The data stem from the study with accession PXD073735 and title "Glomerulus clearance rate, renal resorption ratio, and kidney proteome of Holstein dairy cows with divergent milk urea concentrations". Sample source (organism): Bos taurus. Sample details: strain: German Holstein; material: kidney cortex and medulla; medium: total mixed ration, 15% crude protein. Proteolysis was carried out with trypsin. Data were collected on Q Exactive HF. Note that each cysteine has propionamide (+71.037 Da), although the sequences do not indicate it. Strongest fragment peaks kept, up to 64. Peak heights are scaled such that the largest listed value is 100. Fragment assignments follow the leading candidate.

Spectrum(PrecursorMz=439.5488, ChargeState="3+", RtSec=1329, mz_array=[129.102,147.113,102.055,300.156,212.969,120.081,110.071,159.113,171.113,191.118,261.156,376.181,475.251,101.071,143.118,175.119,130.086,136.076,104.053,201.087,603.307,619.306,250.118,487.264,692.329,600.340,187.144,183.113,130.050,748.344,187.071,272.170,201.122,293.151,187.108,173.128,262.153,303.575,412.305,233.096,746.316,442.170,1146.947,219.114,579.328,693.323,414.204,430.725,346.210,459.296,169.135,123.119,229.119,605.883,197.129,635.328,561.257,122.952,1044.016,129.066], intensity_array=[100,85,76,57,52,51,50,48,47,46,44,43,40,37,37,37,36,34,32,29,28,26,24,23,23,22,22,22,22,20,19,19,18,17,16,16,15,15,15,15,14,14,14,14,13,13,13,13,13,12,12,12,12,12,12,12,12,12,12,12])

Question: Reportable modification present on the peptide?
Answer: No modifications to list.

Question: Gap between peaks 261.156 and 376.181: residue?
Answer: Observed 115.025, residue mass 115.027, matched to aspartate (D).

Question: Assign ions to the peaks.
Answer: 129.102 (y1-H2O), 147.113 (y1), 102.055 (Imm-E), 300.156 (b3), 171.113 (b2), 261.156 (y2), 376.181 (y3), 475.251 (y4), 101.071 (Imm-Q), 143.118 (a2), 130.086 (y1-NH3), 603.307 (y5), 293.151 (y5-H2O++)

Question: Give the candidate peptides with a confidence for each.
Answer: VAEVEGEQVDNK
Confidence: secure, 99%

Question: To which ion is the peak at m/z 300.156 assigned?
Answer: m/z 300.156, ion b3, the first 3 residues (VAE), charge 1+.

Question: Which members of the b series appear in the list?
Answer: b2 and b3.